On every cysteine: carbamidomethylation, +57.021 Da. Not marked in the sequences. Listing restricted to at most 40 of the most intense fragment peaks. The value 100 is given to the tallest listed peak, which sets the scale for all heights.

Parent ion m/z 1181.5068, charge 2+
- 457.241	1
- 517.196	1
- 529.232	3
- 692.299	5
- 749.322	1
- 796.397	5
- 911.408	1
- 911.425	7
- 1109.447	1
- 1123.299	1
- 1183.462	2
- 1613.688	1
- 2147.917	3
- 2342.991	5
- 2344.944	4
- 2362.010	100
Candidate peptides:
1. SQQNAYGDDEETLDPNQYFK (confidence 0.90)
Observed mass: 2360.999 Da | Stretches of unproven order: S1-A5, D8-L13, P15-Q17, Y18-K20
Ions assigned:
457.241	y(3)
529.232	b(5)
692.299	b(6)
749.322	b(7)
796.397	y(6)
911.425	y(7)
1613.688	y(13)
2362.010	precursor

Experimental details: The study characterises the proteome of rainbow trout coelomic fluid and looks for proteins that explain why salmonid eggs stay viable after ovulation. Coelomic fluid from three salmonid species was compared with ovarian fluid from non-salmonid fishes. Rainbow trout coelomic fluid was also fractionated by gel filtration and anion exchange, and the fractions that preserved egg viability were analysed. Digest: trypsin. Data acquired on timsTOF Pro.